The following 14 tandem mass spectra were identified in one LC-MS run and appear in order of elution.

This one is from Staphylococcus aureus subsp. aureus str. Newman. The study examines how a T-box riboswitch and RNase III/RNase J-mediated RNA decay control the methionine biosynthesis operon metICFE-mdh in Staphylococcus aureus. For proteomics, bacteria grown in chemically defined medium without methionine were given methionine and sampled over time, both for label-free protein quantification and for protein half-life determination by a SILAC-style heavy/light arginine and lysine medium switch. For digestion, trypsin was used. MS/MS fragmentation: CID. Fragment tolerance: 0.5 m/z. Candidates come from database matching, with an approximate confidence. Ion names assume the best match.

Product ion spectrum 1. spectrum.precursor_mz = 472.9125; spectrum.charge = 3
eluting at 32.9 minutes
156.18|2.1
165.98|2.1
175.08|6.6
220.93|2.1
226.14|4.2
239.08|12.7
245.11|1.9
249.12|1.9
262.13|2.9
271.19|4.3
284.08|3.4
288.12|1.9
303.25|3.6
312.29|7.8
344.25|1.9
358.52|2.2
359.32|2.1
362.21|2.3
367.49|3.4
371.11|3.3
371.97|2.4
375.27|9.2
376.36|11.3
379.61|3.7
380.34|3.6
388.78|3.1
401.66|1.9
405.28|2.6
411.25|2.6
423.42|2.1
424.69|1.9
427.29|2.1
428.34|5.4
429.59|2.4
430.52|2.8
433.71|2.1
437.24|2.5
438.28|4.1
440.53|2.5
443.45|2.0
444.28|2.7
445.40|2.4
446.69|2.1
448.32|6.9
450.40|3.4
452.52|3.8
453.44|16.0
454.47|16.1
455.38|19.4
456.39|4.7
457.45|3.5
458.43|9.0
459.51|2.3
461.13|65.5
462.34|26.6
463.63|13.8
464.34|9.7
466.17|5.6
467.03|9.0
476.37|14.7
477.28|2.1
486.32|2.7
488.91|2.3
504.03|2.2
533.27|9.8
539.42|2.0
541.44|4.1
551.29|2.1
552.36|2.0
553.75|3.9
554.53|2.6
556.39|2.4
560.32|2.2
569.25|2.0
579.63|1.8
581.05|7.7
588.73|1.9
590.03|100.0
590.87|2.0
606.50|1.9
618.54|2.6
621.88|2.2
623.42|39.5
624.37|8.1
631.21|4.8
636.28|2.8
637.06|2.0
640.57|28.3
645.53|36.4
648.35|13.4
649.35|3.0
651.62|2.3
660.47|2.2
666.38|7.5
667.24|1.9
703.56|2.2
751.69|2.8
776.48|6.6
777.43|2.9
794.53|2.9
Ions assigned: 175.08 -> y1; 239.08 -> b2; 262.13 -> y2; 375.27 -> y3; 376.36 -> y6++; 405.28 -> b4-H2O; 458.43 -> y4-H2O; 459.51 -> y4-H2O M+1; 467.03 -> p-H2O+++; 476.37 -> y4; 477.28 -> y4 M+1; 533.27 -> b5-H2O; 551.29 -> b5; 590.03 -> y10++; 623.42 -> y5; 624.37 -> y5 M+1; 640.57 -> y11++; 648.35 -> b6-H2O; 666.38 -> b6; 667.24 -> b6 M+1; 794.53 -> b7
Best candidate: HTPSQDKFTISR
Confidence in the match: almost certain
Modifications: none
Matched intensity: 42%

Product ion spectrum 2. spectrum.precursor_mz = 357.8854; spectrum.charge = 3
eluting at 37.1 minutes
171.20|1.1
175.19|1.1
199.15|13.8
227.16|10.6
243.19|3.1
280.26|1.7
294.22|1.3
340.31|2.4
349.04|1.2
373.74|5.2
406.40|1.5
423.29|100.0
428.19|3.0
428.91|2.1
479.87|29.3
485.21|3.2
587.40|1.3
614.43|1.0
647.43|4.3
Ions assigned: 199.15 -> a2; 227.16 -> b2; 373.74 -> y7++; 423.29 -> y8++; 479.87 -> y9++; 647.43 -> y6
Best candidate: ILVVGAEKDK
Confidence in the match: highly likely
Modifications: none
Matched intensity: 87%

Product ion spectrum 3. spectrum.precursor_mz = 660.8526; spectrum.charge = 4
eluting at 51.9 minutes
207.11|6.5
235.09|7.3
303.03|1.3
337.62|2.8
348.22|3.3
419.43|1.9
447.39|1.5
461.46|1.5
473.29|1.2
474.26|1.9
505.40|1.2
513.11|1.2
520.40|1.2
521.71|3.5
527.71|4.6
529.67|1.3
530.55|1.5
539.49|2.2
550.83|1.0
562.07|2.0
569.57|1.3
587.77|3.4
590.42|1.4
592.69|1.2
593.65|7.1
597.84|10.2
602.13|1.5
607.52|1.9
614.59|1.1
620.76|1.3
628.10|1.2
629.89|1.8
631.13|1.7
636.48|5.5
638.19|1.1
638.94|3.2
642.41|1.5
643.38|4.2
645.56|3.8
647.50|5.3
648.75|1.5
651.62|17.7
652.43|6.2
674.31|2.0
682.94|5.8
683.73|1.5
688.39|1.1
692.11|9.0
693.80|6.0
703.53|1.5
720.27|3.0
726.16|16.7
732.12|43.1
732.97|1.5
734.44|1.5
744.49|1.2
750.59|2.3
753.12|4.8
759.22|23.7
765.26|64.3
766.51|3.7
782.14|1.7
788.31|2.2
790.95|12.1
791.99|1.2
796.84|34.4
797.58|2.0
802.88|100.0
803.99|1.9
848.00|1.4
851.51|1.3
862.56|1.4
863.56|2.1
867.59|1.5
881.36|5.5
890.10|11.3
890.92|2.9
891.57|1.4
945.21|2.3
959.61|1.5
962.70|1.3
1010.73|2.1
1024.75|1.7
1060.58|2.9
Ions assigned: 207.11 -> a2; 235.09 -> b2; 348.22 -> b3; 643.38 -> y12++; 674.31 -> y6; 692.11 -> y13++; 726.16 -> y21-H2O+++; 732.12 -> y21+++; 759.22 -> y22-H2O+++; 765.26 -> y22+++; 790.95 -> y15++; 796.84 -> y23-H2O+++; 802.88 -> y23+++; 890.10 -> y17++ or b17++; 1060.58 -> b10
Best candidate: AYLVDTAKPTPTPTPKPSTPTTNNK
Confidence in the match: almost certain
Modifications: none
Matched intensity: 65%

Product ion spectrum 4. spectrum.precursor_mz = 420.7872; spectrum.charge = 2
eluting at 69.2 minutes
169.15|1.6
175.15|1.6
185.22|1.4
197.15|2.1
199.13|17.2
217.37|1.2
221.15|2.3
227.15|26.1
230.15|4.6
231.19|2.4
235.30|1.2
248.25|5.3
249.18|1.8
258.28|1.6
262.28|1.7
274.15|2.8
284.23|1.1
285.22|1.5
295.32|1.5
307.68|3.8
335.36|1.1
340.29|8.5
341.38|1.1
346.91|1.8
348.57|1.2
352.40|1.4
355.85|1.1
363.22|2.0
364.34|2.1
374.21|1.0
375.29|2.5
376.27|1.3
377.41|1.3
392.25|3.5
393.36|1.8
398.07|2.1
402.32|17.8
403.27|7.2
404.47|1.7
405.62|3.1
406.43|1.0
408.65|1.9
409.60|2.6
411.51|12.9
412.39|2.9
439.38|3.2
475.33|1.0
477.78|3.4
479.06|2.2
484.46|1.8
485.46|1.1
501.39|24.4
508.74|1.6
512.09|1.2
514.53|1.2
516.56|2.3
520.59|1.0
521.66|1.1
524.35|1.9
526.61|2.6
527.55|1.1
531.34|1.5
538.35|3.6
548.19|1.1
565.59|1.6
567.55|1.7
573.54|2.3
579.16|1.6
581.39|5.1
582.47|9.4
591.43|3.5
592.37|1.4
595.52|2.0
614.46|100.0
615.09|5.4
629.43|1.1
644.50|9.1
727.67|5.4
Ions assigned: 199.13 -> a2; 227.15 -> b2; 274.15 -> y2; 340.29 -> b3; 364.34 -> y6++; 402.32 -> y3; 439.38 -> b4; 501.39 -> y4; 614.46 -> y5; 727.67 -> y6
Best candidate: ILLVQVR
Confidence in the match: almost certain
Modifications: none
Matched intensity: 55%

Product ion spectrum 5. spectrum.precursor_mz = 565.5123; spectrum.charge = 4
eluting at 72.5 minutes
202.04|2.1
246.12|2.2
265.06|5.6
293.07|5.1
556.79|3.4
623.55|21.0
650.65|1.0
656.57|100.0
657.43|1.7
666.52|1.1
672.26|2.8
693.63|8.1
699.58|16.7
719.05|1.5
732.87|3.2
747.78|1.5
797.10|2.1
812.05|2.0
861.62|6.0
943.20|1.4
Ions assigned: 246.12 -> y2; 265.06 -> a2; 293.07 -> b2; 623.55 -> y16+++; 656.57 -> y17+++; 672.26 -> b17+++; 693.63 -> y18-H2O+++; 699.58 -> y18+++
Best candidate: YEVGEGMEKREENFADEVK
Confidence in the match: highly likely
Modifications: none
Matched intensity: 86%

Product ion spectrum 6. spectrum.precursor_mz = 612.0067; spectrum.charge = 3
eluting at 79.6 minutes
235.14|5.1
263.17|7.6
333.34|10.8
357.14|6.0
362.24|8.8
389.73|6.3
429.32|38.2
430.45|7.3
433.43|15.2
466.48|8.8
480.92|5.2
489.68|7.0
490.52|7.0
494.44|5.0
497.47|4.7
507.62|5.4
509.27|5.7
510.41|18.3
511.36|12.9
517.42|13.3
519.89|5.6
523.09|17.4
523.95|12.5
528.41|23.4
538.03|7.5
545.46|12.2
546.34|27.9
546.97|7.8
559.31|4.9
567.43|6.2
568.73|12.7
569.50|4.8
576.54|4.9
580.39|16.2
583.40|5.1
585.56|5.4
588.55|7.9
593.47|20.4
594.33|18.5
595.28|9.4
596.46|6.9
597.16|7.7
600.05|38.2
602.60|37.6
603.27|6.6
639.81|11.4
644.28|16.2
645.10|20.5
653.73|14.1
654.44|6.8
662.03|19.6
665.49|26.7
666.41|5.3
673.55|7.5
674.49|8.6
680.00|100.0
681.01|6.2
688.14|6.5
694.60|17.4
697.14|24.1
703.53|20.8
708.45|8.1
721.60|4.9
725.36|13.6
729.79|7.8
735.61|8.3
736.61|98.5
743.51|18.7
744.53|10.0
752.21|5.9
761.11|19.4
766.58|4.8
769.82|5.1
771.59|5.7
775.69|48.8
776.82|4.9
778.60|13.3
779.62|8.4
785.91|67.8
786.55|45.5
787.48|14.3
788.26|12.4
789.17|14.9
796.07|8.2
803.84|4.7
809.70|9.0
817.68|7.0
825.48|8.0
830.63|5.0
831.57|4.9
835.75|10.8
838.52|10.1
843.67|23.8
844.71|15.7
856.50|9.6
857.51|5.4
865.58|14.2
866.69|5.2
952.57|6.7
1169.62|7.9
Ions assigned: 333.34 -> y6++; 429.32 -> y4; 430.45 -> y4 M+1; 433.43 -> y8++; 510.41 -> y5-H2O; 528.41 -> y5; 546.34 -> y10++; 585.56 -> b11++; 639.81 -> y12++; 645.10 -> b12-H2O++; 665.49 -> y6; 666.41 -> y6 M+1; 694.60 -> b13-H2O++; 697.14 -> y13++; 703.53 -> b13++; 725.36 -> b7-H2O; 743.51 -> b7; 744.53 -> b7 M+1; 761.11 -> y14++; 778.60 -> y7; 779.62 -> y7 M+1; 817.68 -> y15++; 835.75 -> b16-H2O++; 838.52 -> b8-H2O; 856.50 -> b8; 857.51 -> b8 M+1; 865.58 -> y8; 866.69 -> y8 M+1; 1169.62 -> b11
Best candidate: EAIKDADIISLHVPANK
Confidence in the match: almost certain
Modifications: none
Matched intensity: 30%

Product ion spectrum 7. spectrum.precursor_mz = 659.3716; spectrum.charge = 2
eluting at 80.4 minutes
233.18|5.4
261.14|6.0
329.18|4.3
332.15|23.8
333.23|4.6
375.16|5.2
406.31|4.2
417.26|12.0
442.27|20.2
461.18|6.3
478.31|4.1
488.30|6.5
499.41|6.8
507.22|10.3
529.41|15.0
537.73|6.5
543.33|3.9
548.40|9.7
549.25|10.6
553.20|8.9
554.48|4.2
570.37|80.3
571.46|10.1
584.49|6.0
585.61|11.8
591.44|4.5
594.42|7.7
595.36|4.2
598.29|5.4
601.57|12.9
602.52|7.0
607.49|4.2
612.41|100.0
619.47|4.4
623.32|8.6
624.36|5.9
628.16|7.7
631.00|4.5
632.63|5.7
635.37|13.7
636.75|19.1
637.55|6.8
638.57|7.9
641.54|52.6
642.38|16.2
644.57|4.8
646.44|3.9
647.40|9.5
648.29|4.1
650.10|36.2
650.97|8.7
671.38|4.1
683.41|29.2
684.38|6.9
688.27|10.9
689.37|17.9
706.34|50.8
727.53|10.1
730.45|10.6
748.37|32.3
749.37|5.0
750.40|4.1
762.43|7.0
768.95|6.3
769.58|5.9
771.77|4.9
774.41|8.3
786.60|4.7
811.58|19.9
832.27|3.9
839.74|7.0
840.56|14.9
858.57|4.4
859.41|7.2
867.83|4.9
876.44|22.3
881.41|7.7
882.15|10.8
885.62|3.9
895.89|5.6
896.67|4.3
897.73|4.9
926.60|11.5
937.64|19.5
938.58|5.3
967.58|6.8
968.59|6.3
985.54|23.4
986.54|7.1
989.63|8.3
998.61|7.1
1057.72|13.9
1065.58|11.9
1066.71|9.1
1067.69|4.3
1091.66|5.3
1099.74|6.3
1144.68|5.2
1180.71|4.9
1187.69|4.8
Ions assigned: 233.18 -> a2; 261.14 -> b2; 406.31 -> y7++; 507.22 -> b4; 529.41 -> y9++; 570.37 -> y5; 571.46 -> y5 M+1; 635.37 -> b5; 650.10 -> p-H2O++; 683.41 -> y6; 684.38 -> y6 M+1; 730.45 -> b6-H2O; 748.37 -> b6; 749.37 -> b6 M+1; 811.58 -> y7; 926.60 -> y8; 998.61 -> b9-NH3; 1057.72 -> y9
Best candidate: FIMDKIPAVQR
Confidence in the match: almost certain
Modifications: none
Matched intensity: 27%

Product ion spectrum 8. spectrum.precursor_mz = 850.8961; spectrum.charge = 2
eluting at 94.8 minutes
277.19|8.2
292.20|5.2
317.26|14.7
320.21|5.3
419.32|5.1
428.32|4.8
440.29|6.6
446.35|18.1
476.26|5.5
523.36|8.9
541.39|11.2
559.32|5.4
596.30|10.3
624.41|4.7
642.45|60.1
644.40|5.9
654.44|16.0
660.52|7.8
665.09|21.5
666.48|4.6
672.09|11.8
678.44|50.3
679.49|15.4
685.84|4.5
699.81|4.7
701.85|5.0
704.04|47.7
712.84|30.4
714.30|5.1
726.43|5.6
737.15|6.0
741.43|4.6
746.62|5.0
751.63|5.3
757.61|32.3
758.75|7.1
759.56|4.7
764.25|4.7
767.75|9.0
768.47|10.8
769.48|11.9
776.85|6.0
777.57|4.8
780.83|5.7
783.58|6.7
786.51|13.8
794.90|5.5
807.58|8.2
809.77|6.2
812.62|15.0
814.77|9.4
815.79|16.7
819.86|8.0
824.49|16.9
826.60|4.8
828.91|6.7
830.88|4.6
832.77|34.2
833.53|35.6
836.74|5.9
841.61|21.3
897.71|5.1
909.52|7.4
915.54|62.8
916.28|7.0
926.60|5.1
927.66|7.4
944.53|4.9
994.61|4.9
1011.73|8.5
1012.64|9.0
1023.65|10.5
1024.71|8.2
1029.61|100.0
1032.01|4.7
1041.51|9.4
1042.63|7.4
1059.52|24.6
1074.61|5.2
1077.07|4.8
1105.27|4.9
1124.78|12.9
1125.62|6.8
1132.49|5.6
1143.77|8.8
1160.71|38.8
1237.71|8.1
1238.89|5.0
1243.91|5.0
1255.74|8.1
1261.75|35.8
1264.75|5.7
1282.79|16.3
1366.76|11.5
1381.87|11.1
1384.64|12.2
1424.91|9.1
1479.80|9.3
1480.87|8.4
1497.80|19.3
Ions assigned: 277.19 -> b2; 317.26 -> y3; 428.32 -> y4-H2O; 440.29 -> b3; 446.35 -> y4; 523.36 -> b4-H2O; 541.39 -> b4; 624.41 -> y6-H2O; 642.45 -> y6; 644.40 -> a5; 654.44 -> b5-H2O; 704.04 -> y13-H2O++; 712.84 -> y13++; 757.61 -> y7; 758.75 -> y7 M+1; 768.47 -> b6-H2O or y14-H2O++; 769.48 -> b6-NH3; 777.57 -> y14++; 786.51 -> b6; 915.54 -> y9; 926.60 -> b8-H2O; 944.53 -> b8; 1012.64 -> y10-NH3; 1029.61 -> y10; 1041.51 -> b9-H2O; 1059.52 -> b9; 1160.71 -> y11; 1237.71 -> b11-H2O; 1238.89 -> b11-H2O M+1; 1255.74 -> b11; 1261.75 -> y12; 1366.76 -> b12-H2O; 1384.64 -> b12; 1424.91 -> y13; 1479.80 -> b13-H2O; 1480.87 -> b13-H2O M+1; 1497.80 -> b13
Best candidate: FEYTMNGTDPVELGK
Confidence in the match: almost certain
Modifications: none
Matched intensity: 54%

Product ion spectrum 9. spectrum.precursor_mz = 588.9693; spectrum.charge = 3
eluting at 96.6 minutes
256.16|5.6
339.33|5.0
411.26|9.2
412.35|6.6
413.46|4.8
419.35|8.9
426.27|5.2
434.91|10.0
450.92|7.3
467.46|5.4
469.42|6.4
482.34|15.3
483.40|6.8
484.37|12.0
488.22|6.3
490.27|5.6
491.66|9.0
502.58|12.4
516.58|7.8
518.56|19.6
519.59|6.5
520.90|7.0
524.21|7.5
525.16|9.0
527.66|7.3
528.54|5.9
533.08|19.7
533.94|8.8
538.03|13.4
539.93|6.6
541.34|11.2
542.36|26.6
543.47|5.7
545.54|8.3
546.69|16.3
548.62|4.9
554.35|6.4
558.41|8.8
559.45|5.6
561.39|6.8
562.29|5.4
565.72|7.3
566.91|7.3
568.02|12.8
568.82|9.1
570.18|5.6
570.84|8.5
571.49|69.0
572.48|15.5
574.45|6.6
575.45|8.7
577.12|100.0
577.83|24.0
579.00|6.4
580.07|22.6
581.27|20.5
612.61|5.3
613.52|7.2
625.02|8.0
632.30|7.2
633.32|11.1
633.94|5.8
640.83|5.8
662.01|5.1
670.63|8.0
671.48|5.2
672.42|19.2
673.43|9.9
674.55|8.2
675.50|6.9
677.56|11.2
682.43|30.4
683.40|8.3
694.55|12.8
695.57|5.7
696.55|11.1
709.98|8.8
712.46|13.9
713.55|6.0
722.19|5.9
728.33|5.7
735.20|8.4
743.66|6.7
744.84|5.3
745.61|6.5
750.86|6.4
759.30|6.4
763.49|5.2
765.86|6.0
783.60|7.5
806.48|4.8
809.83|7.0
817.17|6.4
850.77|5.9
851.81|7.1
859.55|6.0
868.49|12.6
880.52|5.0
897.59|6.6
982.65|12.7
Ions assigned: 411.26 -> y3; 434.91 -> y7++; 482.34 -> y4; 491.66 -> y8++; 542.36 -> b9++; 568.02 -> y10-H2O++; 577.12 -> y10++; 682.43 -> y6; 683.40 -> y6 M+1; 712.46 -> b6; 713.55 -> b6 M+1; 868.49 -> y7; 897.59 -> b8; 982.65 -> y8
Best candidate: ELNQQVANWTVAYTK
Confidence in the match: almost certain
Modifications: none
Matched intensity: 26%

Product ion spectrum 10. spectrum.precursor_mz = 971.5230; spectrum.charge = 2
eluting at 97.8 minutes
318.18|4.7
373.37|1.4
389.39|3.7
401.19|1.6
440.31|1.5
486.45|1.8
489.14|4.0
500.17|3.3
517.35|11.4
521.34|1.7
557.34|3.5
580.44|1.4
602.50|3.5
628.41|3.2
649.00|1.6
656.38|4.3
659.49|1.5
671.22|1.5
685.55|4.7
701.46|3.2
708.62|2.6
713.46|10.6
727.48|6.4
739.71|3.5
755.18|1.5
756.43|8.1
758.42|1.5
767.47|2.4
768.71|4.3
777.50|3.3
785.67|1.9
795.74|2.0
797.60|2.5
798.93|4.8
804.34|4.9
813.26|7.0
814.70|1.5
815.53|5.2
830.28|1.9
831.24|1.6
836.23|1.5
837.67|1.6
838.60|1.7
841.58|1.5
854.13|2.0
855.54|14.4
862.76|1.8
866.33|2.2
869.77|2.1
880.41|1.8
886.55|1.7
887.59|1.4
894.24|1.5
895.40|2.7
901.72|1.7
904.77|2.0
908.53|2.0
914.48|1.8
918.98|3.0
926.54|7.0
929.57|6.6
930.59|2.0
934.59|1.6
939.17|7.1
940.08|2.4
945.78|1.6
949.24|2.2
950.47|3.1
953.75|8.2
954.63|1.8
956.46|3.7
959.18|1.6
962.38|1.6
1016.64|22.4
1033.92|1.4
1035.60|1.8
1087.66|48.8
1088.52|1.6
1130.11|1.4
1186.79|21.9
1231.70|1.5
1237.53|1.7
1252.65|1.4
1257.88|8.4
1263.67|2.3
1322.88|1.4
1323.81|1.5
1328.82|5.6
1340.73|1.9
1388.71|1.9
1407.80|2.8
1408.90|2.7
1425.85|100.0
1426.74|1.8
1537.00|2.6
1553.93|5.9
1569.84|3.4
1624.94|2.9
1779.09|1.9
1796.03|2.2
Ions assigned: 318.18 -> b3; 373.37 -> y3; 389.39 -> b4; 517.35 -> b5; 602.50 -> y5; 685.55 -> b7; 701.46 -> y6; 713.46 -> y14++; 756.43 -> b8; 777.50 -> y15++; 797.60 -> y7-H2O; 813.26 -> y16++; 815.53 -> y7; 855.54 -> b9; 926.54 -> b10; 929.57 -> y8; 930.59 -> y8 M+1; 1016.64 -> y9; 1087.66 -> y10; 1088.52 -> y10 M+1; 1186.79 -> y11; 1257.88 -> y12; 1328.82 -> y13; 1407.80 -> y14-H2O; 1425.85 -> y14; 1426.74 -> y14 M+1; 1553.93 -> y15; 1569.84 -> b16; 1624.94 -> y16; 1796.03 -> b18
Best candidate: FAVAQPAAVASNNVNDLIK
Confidence in the match: almost certain
Modifications: none
Matched intensity: 66%

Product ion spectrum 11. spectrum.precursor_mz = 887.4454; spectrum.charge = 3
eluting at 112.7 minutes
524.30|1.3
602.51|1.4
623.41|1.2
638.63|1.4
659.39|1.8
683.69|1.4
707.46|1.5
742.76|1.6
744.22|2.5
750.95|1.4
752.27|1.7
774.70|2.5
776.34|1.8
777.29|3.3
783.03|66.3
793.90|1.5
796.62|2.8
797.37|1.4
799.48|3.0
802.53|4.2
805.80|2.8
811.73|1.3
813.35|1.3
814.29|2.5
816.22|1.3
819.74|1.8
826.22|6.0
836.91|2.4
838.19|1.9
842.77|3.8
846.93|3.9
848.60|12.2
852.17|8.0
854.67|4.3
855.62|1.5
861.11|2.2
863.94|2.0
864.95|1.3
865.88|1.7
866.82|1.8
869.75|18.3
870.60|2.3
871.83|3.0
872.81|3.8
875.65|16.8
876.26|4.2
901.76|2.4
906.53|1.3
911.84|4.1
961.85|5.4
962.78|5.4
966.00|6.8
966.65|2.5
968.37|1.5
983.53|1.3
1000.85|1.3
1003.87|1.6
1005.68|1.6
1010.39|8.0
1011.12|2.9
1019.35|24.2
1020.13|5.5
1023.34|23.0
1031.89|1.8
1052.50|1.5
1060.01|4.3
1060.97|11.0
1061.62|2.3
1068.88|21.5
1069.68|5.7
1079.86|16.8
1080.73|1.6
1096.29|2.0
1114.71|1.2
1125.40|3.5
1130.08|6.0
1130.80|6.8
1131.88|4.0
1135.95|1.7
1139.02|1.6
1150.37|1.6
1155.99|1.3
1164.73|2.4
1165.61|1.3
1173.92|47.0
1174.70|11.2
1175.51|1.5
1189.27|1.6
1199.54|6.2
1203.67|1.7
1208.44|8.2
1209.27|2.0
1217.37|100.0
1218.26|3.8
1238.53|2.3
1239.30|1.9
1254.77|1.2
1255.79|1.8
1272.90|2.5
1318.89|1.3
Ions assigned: 783.03 -> y22+++; 802.53 -> y15++; 848.60 -> y24-H2O+++; 852.17 -> y16++; 966.00 -> y18++; 1023.34 -> y19++; 1079.86 -> y20++; 1130.08 -> y21++; 1173.92 -> y22++; 1208.44 -> y23-H2O++ or y23-NH3++; 1217.37 -> y23++
Best candidate: VQSSTLNEVVTDAISMNPTPTDKGR
Confidence in the match: almost certain
Modifications: none
Matched intensity: 49%

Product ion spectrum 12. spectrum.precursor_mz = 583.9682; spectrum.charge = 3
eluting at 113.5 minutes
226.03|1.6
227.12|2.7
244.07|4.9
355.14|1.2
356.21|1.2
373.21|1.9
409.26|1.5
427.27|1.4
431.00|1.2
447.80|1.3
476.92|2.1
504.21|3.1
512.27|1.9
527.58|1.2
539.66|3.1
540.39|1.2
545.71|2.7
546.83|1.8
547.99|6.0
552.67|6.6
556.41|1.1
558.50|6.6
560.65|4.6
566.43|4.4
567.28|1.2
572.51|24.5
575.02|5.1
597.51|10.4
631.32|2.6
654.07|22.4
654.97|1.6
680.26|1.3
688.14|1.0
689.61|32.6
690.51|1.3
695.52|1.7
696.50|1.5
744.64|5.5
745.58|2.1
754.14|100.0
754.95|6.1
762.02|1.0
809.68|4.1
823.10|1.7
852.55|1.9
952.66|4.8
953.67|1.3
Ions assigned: 227.12 -> b2-NH3; 545.71 -> y14+++; 547.99 -> y9++; 597.51 -> y10++; 631.32 -> b11++; 654.07 -> y11++; 689.61 -> y12++; 754.14 -> y13++
Best candidate: DQEALVAYLEEVKDK
Confidence in the match: almost certain
Modifications: none
Matched intensity: 60%

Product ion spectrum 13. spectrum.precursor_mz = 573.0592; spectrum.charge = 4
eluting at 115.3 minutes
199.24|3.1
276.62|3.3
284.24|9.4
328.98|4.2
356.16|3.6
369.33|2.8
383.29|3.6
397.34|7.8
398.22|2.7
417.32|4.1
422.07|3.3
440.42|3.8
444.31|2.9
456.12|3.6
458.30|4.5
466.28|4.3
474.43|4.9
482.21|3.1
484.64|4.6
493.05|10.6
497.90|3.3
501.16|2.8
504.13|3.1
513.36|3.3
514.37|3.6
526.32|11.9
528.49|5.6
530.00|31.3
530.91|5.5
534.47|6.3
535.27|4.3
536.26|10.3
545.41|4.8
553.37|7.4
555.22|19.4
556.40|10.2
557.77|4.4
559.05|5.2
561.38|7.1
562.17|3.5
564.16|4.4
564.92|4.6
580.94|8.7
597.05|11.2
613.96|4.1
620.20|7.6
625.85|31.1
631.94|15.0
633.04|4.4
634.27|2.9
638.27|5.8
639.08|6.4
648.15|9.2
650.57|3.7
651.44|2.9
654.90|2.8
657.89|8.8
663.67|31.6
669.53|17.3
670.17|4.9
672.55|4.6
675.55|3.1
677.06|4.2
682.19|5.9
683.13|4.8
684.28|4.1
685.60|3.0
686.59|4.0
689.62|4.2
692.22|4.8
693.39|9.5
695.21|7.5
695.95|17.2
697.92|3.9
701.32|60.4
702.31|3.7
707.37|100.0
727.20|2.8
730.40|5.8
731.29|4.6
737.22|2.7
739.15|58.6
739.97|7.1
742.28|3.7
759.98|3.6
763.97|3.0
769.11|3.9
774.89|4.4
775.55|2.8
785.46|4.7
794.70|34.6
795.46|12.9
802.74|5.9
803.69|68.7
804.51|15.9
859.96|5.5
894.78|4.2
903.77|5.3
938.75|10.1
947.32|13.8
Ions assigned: 284.24 -> b3; 397.34 -> b4; 398.22 -> b4 M+1; 493.05 -> y12+++; 536.26 -> y13+++; 580.94 -> y9++; 631.94 -> y16+++; 663.67 -> b13++; 669.53 -> y17+++; 707.37 -> y18+++; 739.15 -> y12++; 803.69 -> y13++; 947.32 -> y16++
Best candidate: GLLLSSIESNDPVLYFEHKK
Confidence in the match: almost certain
Modifications: none
Matched intensity: 37%

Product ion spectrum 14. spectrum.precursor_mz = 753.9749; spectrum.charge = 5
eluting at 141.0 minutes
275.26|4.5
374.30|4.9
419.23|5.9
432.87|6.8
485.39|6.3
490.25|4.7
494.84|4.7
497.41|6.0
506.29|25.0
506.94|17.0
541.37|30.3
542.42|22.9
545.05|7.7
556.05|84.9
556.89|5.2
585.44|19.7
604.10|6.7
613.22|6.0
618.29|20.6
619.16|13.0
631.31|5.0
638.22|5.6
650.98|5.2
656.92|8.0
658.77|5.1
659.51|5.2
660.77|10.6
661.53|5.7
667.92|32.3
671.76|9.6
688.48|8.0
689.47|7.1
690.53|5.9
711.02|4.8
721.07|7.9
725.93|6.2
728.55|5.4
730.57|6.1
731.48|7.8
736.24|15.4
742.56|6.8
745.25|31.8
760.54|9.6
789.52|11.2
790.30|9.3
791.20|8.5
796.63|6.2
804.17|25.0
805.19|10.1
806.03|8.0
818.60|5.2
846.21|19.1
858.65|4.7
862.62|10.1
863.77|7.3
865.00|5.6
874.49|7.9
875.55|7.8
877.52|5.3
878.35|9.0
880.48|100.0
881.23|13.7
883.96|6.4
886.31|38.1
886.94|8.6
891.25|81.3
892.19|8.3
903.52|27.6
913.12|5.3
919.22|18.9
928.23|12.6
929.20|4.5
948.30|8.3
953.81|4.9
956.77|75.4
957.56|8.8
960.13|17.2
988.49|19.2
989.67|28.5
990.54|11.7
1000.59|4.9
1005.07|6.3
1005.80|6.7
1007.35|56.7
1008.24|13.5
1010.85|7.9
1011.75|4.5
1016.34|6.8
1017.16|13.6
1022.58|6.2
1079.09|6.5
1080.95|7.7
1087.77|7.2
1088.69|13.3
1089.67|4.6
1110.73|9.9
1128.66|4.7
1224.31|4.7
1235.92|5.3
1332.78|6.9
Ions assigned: 485.39 -> y4; 490.25 -> b4; 506.29 -> b8++; 556.05 -> b9++; 660.77 -> b11++; 671.76 -> y18+++; 804.17 -> b14++; 862.62 -> y15++; 886.31 -> y24+++; 891.25 -> y16++; 919.22 -> b16-H2O++ or y25+++; 928.23 -> b16++; 956.77 -> y17++; 988.49 -> y8; 1007.35 -> y18++; 1110.73 -> b9
Best candidate: RHPVDVC(+57.02)FVPIGDNFTMGIDDASYAINEFIKPK
Confidence in the match: almost certain
Modifications: carbamidomethylation on C7
Matched intensity: 36%